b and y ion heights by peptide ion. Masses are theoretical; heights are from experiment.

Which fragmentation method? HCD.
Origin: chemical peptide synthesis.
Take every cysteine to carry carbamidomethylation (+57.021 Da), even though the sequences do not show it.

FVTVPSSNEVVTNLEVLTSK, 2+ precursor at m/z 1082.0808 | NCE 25
[234.145,3] y2
[247.144,16] b2
[335.193,7] y3
[348.192,40] b3
[447.260,17] b4
[448.277,12] y4
[547.345,4] y5
[676.388,4] y6
[789.472,3] y7
[832.420,1] b8
[858.954,100] y16++
[903.515,5] y8
[908.489,18] y17++
[959.012,5] y18++
[961.463,2] b9
[1004.562,12] y9
[1060.531,2] b10
[1103.631,14] y10
[1159.599,2] b11
[1202.699,6] y11
[1331.742,4] y12
[1445.785,5] y13
[1532.817,3] y14
[1619.849,5] y15
[1716.901,85] y16
[1917.017,1] y18

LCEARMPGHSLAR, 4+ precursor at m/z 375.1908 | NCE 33
[175.119,40] y1
[195.115,1] y5+++
[246.156,11] y2
[274.122,2] b2
[292.169,21] y5++
[320.680,1] y6++
[359.240,22] y3
[365.866,3] y10+++
[369.206,9] y7++
[408.880,2] y11+++
[434.727,3] y8++
[446.272,100] y4
[462.224,10] y12+++
[512.777,3] y9++
[548.296,33] y10++
[583.331,11] y5
[612.817,18] y11++
[640.353,15] y6
[737.405,15] y7
[868.446,3] y8

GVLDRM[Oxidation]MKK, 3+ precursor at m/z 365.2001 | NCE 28
[147.113,19] y1
[157.097,11] b2
[275.208,4] y2
[355.196,11] y5++
[412.710,15] y6++
[469.252,100] y7++
[518.786,1] y8++
[709.385,1] y5
[824.412,2] y6

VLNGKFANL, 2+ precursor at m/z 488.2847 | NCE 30
[132.102,12] y1
[213.160,54] b2
[246.145,7] y2
[317.182,1] y3
[327.203,5] b3
[382.208,1] y7++
[384.224,1] b4
[422.737,1] b8++
[438.751,4] y8++
[464.250,4] y4
[512.319,2] b5
[592.345,7] y5
[649.367,26] y6
[659.388,3] b6
[730.425,6] b7
[763.410,100] y7
[844.468,6] b8
[876.494,17] y8

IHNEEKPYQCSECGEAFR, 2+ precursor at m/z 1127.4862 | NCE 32
[175.119,7] y1
[251.150,46] b2
[322.187,2] y2
[365.193,21] b3
[393.224,7] y3
[494.236,21] b4
[579.289,5] y5
[623.278,25] b5
[739.319,9] y6
[751.373,20] b6
[816.351,5] y13++
[848.426,2] b7
[868.362,2] y7
[955.394,6] y8
[1002.415,15] y16++
[1011.489,3] b8
[1070.944,18] y17++
[1115.424,11] y9
[1139.548,3] b9
[1243.483,8] y10
[1406.546,5] y11
[1503.599,100] y12
[1515.653,2] b12
[1631.694,11] y13
[1760.737,5] y14
[1889.779,3] y15

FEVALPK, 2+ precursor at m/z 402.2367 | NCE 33
[147.113,11] y1
[244.166,100] y2
[277.118,23] b2
[357.250,11] y3
[376.187,3] b3
[428.287,10] y4
[447.224,2] b4
[527.355,25] y5
[656.398,14] y6

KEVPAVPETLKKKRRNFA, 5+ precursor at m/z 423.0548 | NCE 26
[227.637,1] b4++
[258.145,1] b2
[263.155,1] b5++
[357.213,6] b3
[396.235,1] y6++
[421.267,1] y10+++
[454.266,2] b4
[460.283,1] y7++
[464.281,1] y11+++
[496.632,100] y12+++
[524.330,1] y8++
[525.303,29] b5
[529.654,4] y13+++
[553.334,1] y14+++
[580.872,1] y9++
[585.684,1] y15+++
[624.372,1] b6
[631.396,11] y10++
[695.917,8] y11++
[744.444,3] y12++
[793.978,1] y13++

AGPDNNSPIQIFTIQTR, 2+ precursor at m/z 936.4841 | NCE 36
[129.066,1] b2
[175.119,13] y1
[226.119,2] b3
[276.167,10] y2
[341.146,6] b4
[404.225,24] y3
[517.309,13] y4
[569.231,2] b6
[608.856,1] y10++
[618.357,23] y5
[656.263,3] b7
[753.316,1] b8
[765.425,46] y6
[766.415,9] y13++
[866.400,2] b9
[878.509,29] y7
[1006.568,31] y8
[1119.652,9] y9
[1216.705,100] y10
[1303.737,32] y11
[1417.780,11] y12
[1531.823,5] y13
[1646.850,2] y14

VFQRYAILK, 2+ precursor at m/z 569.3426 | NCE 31
[147.113,75] y1
[247.144,6] b2
[260.197,60] y2
[266.156,1] b4++
[347.687,2] b5++
[373.281,7] y3
[375.203,1] b3
[383.206,18] b6++
[439.748,5] b7++
[444.318,2] y4
[446.274,4] y7++
[496.290,1] b8++
[519.808,21] y8++
[531.304,7] b4
[607.381,3] y5
[694.367,3] b5
[763.482,4] y6
[765.404,46] b6
[878.488,100] b7
[891.541,14] y7
[991.572,51] b8
[1038.609,7] y8

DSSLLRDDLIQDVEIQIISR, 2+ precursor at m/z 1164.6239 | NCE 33
[175.119,18] y1
[262.151,6] y2
[290.098,1] b3
[375.235,4] y3
[403.182,2] b4
[488.319,2] y4
[516.266,1] b5
[616.378,7] y5
[672.367,6] b6
[686.341,7] b12++
[729.462,17] y6
[735.875,3] b13++
[787.394,20] b7
[800.397,6] b14++
[858.504,5] y7
[902.421,37] b8
[957.573,52] y8
[963.536,1] y16++
[1015.505,5] b9
[1020.078,1] y17++
[1063.594,3] y18++
[1072.600,9] y9
[1107.110,100] y19++
[1128.589,9] b10
[1200.658,10] y10
[1256.648,10] b11
[1313.742,7] y11
[1371.675,34] b12
[1426.826,22] y12
[1470.743,4] b13
[1541.853,8] y13
[1599.786,7] b14